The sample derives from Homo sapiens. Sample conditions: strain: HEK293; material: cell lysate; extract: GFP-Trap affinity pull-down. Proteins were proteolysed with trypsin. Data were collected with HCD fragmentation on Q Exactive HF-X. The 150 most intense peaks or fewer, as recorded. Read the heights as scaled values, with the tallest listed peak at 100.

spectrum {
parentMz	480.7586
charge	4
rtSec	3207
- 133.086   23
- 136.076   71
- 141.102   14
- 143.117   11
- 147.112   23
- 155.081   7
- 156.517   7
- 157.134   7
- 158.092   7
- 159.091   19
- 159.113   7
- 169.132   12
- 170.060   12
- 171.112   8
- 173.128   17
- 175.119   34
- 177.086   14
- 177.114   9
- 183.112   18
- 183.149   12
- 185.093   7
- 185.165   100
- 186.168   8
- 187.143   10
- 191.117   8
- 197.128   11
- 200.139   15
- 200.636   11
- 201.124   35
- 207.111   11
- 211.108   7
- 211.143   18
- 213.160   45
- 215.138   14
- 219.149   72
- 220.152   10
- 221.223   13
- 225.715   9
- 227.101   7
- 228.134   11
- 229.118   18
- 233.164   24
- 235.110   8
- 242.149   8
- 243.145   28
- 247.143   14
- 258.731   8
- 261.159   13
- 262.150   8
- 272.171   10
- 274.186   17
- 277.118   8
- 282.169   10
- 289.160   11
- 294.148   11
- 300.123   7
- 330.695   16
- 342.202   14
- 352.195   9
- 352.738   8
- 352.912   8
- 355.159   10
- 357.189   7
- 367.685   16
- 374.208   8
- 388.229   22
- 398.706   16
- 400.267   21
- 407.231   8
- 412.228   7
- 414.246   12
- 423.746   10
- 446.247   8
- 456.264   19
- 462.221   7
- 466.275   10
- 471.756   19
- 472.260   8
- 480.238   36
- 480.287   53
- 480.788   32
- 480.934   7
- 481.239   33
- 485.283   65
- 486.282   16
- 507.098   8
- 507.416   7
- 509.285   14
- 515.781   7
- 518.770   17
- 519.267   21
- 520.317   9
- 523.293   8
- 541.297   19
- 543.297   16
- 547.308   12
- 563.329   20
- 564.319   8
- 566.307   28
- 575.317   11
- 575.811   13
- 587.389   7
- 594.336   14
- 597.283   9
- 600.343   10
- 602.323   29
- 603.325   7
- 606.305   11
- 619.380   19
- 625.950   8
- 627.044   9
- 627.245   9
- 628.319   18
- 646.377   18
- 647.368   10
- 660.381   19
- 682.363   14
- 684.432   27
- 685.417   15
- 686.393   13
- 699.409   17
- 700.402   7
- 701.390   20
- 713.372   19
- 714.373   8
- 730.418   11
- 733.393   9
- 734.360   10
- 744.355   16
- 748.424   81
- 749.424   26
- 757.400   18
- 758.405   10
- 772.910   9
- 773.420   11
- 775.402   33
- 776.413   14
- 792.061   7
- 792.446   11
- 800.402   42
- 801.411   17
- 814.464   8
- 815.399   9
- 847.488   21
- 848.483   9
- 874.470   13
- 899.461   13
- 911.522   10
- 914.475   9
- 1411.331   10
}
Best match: FVEVGRVAYVSFGPHAGK, probability 0.90
Formula: C90H134N24O23
Theoretical neutral mass: 1919.0054 Da
Intensity explained: 15%
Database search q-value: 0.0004
Taxon: Homo sapiens
Stretches of unproven order: F1-V2, V4-Y9, H15-G17
Annotated peaks: y1 +K (147.112); y4 +HAG (412.228); y5 +P (509.285); y6 +G (566.307); y7 +F (713.372); y7 2+ (357.189); y8 +S (800.402); y9 +V (899.461); y15 2+ (772.910); b2 +FV (247.143); a2 (219.149); imm Y (136.076); a2 13C (220.152); y7 13C (714.373); y8 13C (801.411)
Likely also present: IVEVLLM[+15.9949]K [z=2] - b2 (213.160); y2 (294.148); b3 (342.202); y3 (407.231); y4 (520.317); y5 (619.380); y6 (748.424); y7 (847.488)